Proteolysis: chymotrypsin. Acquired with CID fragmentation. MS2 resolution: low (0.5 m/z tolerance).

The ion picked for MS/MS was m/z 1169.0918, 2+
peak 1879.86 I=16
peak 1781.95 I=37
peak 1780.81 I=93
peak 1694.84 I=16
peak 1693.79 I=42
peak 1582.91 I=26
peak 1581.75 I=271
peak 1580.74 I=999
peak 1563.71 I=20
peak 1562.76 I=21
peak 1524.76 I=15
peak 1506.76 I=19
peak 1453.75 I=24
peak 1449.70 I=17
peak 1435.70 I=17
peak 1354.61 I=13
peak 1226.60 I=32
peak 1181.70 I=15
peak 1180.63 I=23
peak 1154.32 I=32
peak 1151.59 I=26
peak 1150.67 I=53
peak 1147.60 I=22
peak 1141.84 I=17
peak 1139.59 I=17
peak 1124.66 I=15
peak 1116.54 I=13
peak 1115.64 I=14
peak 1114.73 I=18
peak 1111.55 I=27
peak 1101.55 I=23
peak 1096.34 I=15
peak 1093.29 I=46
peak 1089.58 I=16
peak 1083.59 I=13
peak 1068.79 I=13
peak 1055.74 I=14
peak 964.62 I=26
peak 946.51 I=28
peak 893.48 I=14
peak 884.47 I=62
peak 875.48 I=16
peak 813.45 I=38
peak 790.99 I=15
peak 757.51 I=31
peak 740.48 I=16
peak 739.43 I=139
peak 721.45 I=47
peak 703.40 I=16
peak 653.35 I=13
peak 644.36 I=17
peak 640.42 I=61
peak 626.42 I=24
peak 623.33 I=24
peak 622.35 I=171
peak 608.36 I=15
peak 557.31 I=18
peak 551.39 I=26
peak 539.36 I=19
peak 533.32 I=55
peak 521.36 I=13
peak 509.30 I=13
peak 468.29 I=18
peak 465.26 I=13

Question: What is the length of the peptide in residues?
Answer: It has 22 residues.

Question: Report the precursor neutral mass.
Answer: M = (m/z − 1.00728) × 2 = 2336.169 Da.

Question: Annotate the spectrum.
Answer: 465.26 is y4; 653.35 is y6 +TS; 813.45 is y7 +C[Carbamidomethyl]; 884.47 is y8 +A; 1580.74 is y14; 1693.79 is y15 +I; 1780.81 is y16 +S; 757.51 is b8; 1453.75 is b14; 1524.76 is b15 +A; 1562.76 is y14-H2O; 626.42 is b7-H2O; 739.43 is b8-H2O; 740.48 is b8-H2O 13C; 1581.75 is y14 13C; 1694.84 is y15 13C; 1781.95 is y16 13C

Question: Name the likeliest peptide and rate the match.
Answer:
1. ALTTAVSIPEQDNIAC[Carbamidomethyl]TSPHVL | firm, 99%

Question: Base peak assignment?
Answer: The peak at m/z 1580.74 comes from y14, that is, the last 14 residues (PEQDNIACTSPHVL), charge 1+.

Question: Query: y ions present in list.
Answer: y4, y6, y7, y8, y14, y15 and y16.

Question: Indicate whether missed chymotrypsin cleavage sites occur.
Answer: It contains 1, located after L2.